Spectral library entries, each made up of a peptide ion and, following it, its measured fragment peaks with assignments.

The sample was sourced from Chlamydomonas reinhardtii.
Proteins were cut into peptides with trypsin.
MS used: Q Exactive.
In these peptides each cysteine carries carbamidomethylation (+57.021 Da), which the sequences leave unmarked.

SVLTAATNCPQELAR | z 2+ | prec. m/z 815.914
{140.978, 1} / {216.463, 10} / {246.160, 12} y2 / {274.100, 8} / {323.169, 12} / {355.165, 11} int. PQE / {403.400, 3} / {423.234, 11} / {430.232, 25} / {438.269, 5} /
{440.244, 19} / {445.039, 5} / {454.263, 33} b5-18 / {455.186, 7} / {459.214, 12} / {459.228, 8} / {462.224, 13} / {470.275, 11} y4-18 / {472.287, 21} / {476.208, 14} /
{480.277, 10} / {498.271, 9} / {515.321, 27} / {526.299, 18} / {554.275, 9} / {554.293, 18} / {569.293, 6} / {579.303, 7} / {588.250, 13} / {606.797, 16} y11-18^2+ /
{618.217, 8} / {626.344, 10} b7-18 / {643.380, 9} / {651.344, 12} / {657.319, 6} y12-18^2+ / {665.227, 13} / {666.299, 8} / {666.840, 12} / {695.692, 1} / {696.373, 6} y6-17 /
{705.339, 12} / {713.397, 100} y6 / {714.350, 5} y13-17^2+ / {714.384, 11} / {715.340, 14} / {716.363, 15} / {719.036, 3} / {722.873, 10} y13^2+ / {724.545, 4} / {731.271, 11} /
{775.432, 6} / {798.901, 9} / {806.904, 16} prec-18^2+ / {809.398, 13} / {809.442, 12} / {817.896, 16} / {821.411, 13} / {824.354, 10} / {832.249, 5} / {847.474, 9} /
{867.290, 13} / {872.507, 8} / {873.431, 17} y7 / {874.424, 18} / {897.391, 1} / {970.839, 14} / {987.471, 40} y8 / {1004.471, 7} / {1033.514, 6} / {1034.491, 6} /
{1040.468, 5} / {1051.508, 6} / {1071.568, 7} / {1072.490, 10} / {1081.467, 7} / {1083.471, 3} / {1088.488, 22} / {1088.514, 67} y9 / {1124.520, 8} / {1140.536, 12} /
{1142.548, 11} y10-17 / {1148.582, 8} / {1158.551, 13} / {1159.553, 47} y10 / {1161.572, 11} / {1163.855, 6} / {1230.612, 13} y11 / {1232.591, 12} / {1235.637, 9} / {1293.600, 15} /
{1331.642, 32} y12 / {1341.627, 4}
How sure: very high, 99%

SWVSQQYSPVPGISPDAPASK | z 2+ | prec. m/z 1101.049
{279.154, 2} / {373.188, 22} b3 / {402.233, 48} y4 / {415.200, 5} / {442.211, 10} b4-18 / {443.225, 6} int. VSQQ / {460.227, 5} b4 / {472.205, 7} / {473.263, 6} y5 / {476.257, 7} /
{552.257, 6} / {560.279, 10} a5 / {568.279, 8} / {570.262, 7} b5-18 / {570.277, 8} y6-18 / {571.255, 4} b5-17 / {578.262, 4} / {578.299, 3} / {588.280, 13} b5 / {599.199, 5} /
{602.324, 8} / {605.313, 5} / {606.297, 19} / {633.312, 8} / {638.316, 7} / {685.328, 9} / {685.346, 42} y7 / {690.360, 5} / {697.807, 2} / {698.316, 12} b6-18 /
{703.330, 3} / {714.376, 5} / {716.335, 30} b6 / {718.293, 6} / {743.382, 3} y15^2+ / {746.355, 6} / {772.381, 48} y8 / {773.404, 5} / {774.402, 6} / {790.378, 12} /
{790.400, 2} / {794.969, 2} / {807.424, 8} y16^2+ / {821.365, 3} / {823.654, 4} / {831.387, 10} / {850.418, 4} / {851.395, 19} / {856.400, 9} / {860.388, 5} /
{862.365, 6} b7-17 / {867.366, 7} / {879.390, 15} b7 / {879.420, 5} / {880.392, 22} / {885.479, 4} y9 / {906.419, 5} / {908.434, 4} / {912.470, 8} / {920.427, 9} /
{924.844, 8} / {930.414, 6} / {938.444, 4} / {939.432, 5} / {942.475, 16} y10 / {949.415, 2} b8-17 / {951.390, 3} / {966.435, 12} b8 / {977.480, 7} / {1039.545, 83} y11 /
{1043.480, 4} / {1057.508, 4} / {1065.472, 4} / {1085.425, 4} / {1091.032, 2} / {1091.453, 9} / {1092.032, 14} prec-18^2+ / {1093.081, 7} / {1094.018, 11} / {1118.516, 5} /
{1144.542, 6} b10-18 / {1145.562, 4} / {1162.556, 42} b10 / {1163.522, 3} / {1165.714, 5} / {1218.585, 3} / {1235.664, 17} y13 / {1236.644, 5} / {1316.627, 3} b12 / {1322.701, 16} y14 /
{1429.706, 5} b13 / {1430.730, 5} / {1485.731, 3} y15 / {1516.727, 5} b14 / {2201.085, 100} prec
How sure: very high, 99%